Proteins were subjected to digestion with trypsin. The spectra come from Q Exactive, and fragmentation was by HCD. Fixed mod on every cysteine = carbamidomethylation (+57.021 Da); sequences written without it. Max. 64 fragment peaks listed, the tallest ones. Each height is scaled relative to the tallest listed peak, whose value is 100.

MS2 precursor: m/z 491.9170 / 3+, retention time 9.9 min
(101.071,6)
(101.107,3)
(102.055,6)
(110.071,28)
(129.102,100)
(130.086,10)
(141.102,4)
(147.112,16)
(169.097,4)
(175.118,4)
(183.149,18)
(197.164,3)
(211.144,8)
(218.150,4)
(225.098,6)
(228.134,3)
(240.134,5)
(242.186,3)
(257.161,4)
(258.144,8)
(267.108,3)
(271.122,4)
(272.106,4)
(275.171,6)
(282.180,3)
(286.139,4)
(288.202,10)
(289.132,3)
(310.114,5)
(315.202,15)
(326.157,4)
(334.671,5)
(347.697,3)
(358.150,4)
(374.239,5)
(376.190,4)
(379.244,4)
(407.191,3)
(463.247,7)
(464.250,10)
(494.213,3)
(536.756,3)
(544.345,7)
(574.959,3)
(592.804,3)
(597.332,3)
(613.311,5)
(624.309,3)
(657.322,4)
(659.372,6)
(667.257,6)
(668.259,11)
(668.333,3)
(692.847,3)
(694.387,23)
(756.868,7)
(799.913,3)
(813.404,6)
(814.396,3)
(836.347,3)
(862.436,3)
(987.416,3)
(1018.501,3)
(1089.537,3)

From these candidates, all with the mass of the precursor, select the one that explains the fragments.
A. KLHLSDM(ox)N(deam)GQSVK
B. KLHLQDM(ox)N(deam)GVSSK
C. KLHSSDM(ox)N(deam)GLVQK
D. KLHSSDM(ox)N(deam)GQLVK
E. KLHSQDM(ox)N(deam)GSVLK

Option C, KLHSSDM(ox)N(deam)GLVQK. Matching the b and y ions to the spectrum gives 5 for A, 3 for B, 11 for C, 9 for D and 3 for E.

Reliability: very high, 99%
Annotated peaks: 129.10 is y1-18, 110.07 is imm H, 147.11 is y1, 130.09 is y1-17, 258.14 is y2-17, 544.35 is y5, 101.07 is imm Q, 659.37 is y6, 275.17 is y2, 334.67 is b6^2, 374.24 is y3, 257.16 is y2-18, 326.16 is b6-17^2, 379.24 is b3, 286.14 is int(N(deam)GL), 494.21 is b9^2, 242.19 is b2, 987.42 is b9, 101.11 is a1, 668.33 is b6